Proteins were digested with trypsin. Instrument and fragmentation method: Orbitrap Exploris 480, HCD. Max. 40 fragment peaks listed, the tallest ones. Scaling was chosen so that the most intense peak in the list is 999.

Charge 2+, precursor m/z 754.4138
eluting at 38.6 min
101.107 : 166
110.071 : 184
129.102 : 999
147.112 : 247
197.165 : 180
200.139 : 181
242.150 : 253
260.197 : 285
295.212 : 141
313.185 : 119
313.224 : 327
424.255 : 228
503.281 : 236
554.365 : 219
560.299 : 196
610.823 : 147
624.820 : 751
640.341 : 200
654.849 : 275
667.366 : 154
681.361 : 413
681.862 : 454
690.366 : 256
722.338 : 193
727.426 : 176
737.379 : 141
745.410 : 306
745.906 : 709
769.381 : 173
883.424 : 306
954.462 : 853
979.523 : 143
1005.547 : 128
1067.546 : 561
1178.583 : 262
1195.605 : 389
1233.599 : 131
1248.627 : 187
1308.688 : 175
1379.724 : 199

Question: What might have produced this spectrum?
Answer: KAIQIANEHNELK [0.99]

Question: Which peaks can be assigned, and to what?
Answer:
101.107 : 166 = a1
110.071 : 184 = immonium H
129.102 : 999 = y1-H2O
147.112 : 247 = y1
197.165 : 180 = ?
200.139 : 181 = b2
242.150 : 253 = IQ internal
260.197 : 285 = y2
295.212 : 141 = b3-H2O
313.185 : 119 = AIQ internal
313.224 : 327 = b3
424.255 : 228 = b4-NH3
503.281 : 236 = y4
554.365 : 219 = b5
560.299 : 196 = b10++
610.823 : 147 = ?
624.820 : 751 = b11++
640.341 : 200 = y5
654.849 : 275 = y11++
667.366 : 154 = ?
681.361 : 413 = b12++
681.862 : 454 = b12++ iso1
690.366 : 256 = y12++
722.338 : 193 = ?
727.426 : 176 = ?
737.379 : 141 = ?
745.410 : 306 = parent-H2O++
745.906 : 709 = parent-NH3++
769.381 : 173 = y6
883.424 : 306 = y7
954.462 : 853 = y8
979.523 : 143 = ?
1005.547 : 128 = b9
1067.546 : 561 = y9
1178.583 : 262 = y10-NH3
1195.605 : 389 = y10
1233.599 : 131 = ?
1248.627 : 187 = b11
1308.688 : 175 = y11
1379.724 : 199 = y12

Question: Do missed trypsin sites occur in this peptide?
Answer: 1; cleavage was missed after K1.

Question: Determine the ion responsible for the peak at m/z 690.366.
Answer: The signal at m/z 690.366 corresponds to y12++, namely the last 12 residues (AIQIANEHNELK), charge 2+.

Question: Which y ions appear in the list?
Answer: y1, y2, y4, y5, y6, y7, y8, y9, y10, y11 and y12.

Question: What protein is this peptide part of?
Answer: histidine kinase (DW712_17335, A0A414L5G2, Bacteroides intestinalis), residues 295 to 307 (shared; other genes: 4).